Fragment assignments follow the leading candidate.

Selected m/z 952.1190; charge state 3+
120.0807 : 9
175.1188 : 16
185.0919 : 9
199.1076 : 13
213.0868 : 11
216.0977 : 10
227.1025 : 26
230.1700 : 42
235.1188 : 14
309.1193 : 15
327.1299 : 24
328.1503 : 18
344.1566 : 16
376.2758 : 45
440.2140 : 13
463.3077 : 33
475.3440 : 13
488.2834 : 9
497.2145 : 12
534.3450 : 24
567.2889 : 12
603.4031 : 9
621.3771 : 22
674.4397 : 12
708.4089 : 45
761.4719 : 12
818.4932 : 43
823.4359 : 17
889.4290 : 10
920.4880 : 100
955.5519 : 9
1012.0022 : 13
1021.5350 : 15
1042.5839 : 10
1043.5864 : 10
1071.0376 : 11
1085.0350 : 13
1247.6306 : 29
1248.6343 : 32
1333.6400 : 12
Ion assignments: 376.2758 -> y1, 463.3077 -> y2, 534.3450 -> y3, 621.3771 -> y4, 708.4089 -> y5, 823.4359 -> y6, 920.4880 -> y7, 1021.5350 -> y8, 1247.6306 -> y10, 216.0977 -> b2, 344.1566 -> b3, 327.1299 -> b3-17, 440.2140 -> b4-17, 567.2889 -> b5-18, 185.0919 -> int SP, 199.1076 -> int TP, 213.0868 -> int PD, 227.1025 -> int PE, 328.1503 -> int PET, 488.2834 -> int IQVF, 120.0807 -> immonium F, 230.1700 -> whole tag, 1248.6343 -> y10 13C
Best candidate: QSQIQVFEDGADTTSPETPDSSASK[TMT6plex] 0.90
Calculated mass: 2853.3355 Da
Matched intensity: 71%
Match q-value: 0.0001
From protein: Dynactin subunit 1 (Dctn1, O08788)
Precursor neutral mass: 2853.335 Da

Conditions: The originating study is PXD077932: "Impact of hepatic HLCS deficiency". The material is from Mus musculus. Sample conditions: run type: fraction series; material: liver; genotype: Hlcs floxed; time: 24 h fasted; tmt mix: eGFP-injected control and iCre-injected Hlcs liver knockout; fraction: 1. Cleaved with trypsin. These are HCD spectra acquired on Orbitrap Fusion Lumos.